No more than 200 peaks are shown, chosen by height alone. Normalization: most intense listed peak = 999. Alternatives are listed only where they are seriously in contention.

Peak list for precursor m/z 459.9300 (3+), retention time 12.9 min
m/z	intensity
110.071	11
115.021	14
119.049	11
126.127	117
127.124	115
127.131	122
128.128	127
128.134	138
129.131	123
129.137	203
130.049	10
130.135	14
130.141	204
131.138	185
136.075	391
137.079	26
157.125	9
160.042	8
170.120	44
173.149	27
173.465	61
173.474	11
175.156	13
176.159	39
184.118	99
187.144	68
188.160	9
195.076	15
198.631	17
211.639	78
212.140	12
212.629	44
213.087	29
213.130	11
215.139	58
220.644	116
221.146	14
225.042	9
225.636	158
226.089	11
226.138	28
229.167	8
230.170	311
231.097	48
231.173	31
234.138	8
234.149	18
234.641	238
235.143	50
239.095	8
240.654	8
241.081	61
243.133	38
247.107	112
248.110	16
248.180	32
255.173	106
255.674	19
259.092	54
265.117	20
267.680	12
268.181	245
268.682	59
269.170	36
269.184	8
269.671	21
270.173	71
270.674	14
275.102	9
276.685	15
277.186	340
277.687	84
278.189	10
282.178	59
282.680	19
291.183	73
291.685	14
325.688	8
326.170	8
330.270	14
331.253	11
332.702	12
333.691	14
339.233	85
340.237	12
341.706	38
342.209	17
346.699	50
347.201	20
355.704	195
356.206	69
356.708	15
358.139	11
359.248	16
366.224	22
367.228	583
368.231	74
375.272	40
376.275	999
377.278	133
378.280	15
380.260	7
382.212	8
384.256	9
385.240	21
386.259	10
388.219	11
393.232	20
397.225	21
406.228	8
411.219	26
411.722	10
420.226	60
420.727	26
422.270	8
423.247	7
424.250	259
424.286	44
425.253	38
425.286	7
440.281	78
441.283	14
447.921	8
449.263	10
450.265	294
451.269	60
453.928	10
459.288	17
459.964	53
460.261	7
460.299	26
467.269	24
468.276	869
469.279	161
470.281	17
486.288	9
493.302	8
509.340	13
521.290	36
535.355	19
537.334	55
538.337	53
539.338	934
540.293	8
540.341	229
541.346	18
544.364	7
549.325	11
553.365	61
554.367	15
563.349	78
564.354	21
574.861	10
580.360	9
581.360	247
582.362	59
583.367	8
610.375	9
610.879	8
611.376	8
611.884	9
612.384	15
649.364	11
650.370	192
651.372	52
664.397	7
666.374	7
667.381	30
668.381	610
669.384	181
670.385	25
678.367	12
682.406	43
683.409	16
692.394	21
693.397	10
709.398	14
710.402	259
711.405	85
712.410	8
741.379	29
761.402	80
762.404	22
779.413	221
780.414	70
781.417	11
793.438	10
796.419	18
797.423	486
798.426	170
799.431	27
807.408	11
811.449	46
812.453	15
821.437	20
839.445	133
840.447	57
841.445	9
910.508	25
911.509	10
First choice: [TMT6plex]-HTLEEYK[TMT6plex] (99%)
Modifications: a TMT 6/10/11-plex tag on the N-terminus and a TMT 6/10/11-plex tag on K7
Formula: C57[13C]8H102N12[15N]2O18
Explained intensity: 79%
Protein: Rho GDP-dissociation inhibitor-like protein (CTHT_0036910, G0S7N0)
Protein positions: 24-30
Species: Chaetomium thermophilum
Neutral mass: 1376.768 Da
Residues the ladder does not order: none
Matched peaks: 376.28 y1, 539.34 y2, 468.28 b2, 668.38 y3, 367.23 b1, 797.42 y4, 136.08 immonium Y, 230.17 intact tag, 450.27 b2-H2O, 710.40 b4, 581.36 b3, 234.64 b2²⁺, 540.34 y2 isotope, 779.41 y4-H2O, 130.14 reporter, 129.14 reporter, 355.70 b4²⁺, 650.37 y3-H2O, 131.14 reporter, 669.38 y3 isotope, 798.43 y4 isotope, 469.28 b2 isotope, 225.64 b2-H2O²⁺, 128.13 reporter, 839.45 b5, 377.28 y1 isotope, 128.13 reporter, 129.13 reporter, 127.13 reporter, 126.13 reporter, 127.12 reporter, 184.12 b1²⁺, 711.41 b4 isotope, 339.23 a1, 440.28 a2, 563.35 b3-H2O, 368.23 b1 isotope, 291.18 b3²⁺, 270.17 y2²⁺, 780.41 y4-H2O isotope, 356.21 b4²⁺ isotope, 187.14 int. TL-CO, 553.37 a3, 241.08 int. EE-H2O, 451.27 b2-H2O isotope, 420.23 b5²⁺, 582.36 b3 isotope, 282.18 b3-H2O²⁺, 215.14 int. TL, 840.45 b5 isotope, 259.09 int. EE, 651.37 y3-H2O isotope, 346.70 b4-H2O²⁺, 235.14 b2²⁺ isotope, 231.10 int. EE-CO, 811.45 a5, 682.41 a4, 243.13 int. LE, 231.17 intact tag isotope, 226.14 b2-H2O²⁺ isotope, 799.43 y4 2nd isotope, 137.08 immonium Y isotope, 420.73 b5²⁺ isotope, 411.22 b5-H2O²⁺, 910.51 y5, 670.39 y3 2nd isotope, 692.39 b4-H2O, 564.35 b3-H2O isotope, 347.20 b4-H2O²⁺ isotope, 821.44 b5-H2O, 282.68 b3-H2O²⁺ isotope, 541.35 y2 2nd isotope, 470.28 b2 2nd isotope, 359.25 y1-NH3, 683.41 a4 isotope, 378.28 y1 2nd isotope, 812.45 a5 isotope, 356.71 b4²⁺ 2nd isotope, 554.37 a3 isotope, 441.28 a2 isotope, 291.69 b3²⁺ isotope, 270.67 y2²⁺ isotope, 130.14 reporter, 340.24 a1 isotope, 110.07 immonium H, 781.42 y4-H2O 2nd isotope, 453.93 p-H2O³⁺, 911.51 y5 isotope, 411.72 b5-H2O²⁺ isotope, 693.40 b4-H2O isotope, 841.45 b5 2nd isotope, 325.69 y3-H2O²⁺, 583.37 b3 2nd isotope, 712.41 b4 2nd isotope

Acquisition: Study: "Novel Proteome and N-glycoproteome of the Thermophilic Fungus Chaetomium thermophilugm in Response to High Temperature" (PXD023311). The specimen is from Thermochaetoides thermophila. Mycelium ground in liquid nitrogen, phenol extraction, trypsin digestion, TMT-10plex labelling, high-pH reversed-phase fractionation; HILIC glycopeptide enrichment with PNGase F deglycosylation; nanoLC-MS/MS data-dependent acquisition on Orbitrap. Sample details: strain: CGMCC 3.17990; material: mycelium; medium: CCM medium; time: 3 days growth; temperature: 30, 50 and 55 °C mixed in one TMT set; fraction: 13. Digestion was done with trypsin. Acquired on Q Exactive Plus with HCD.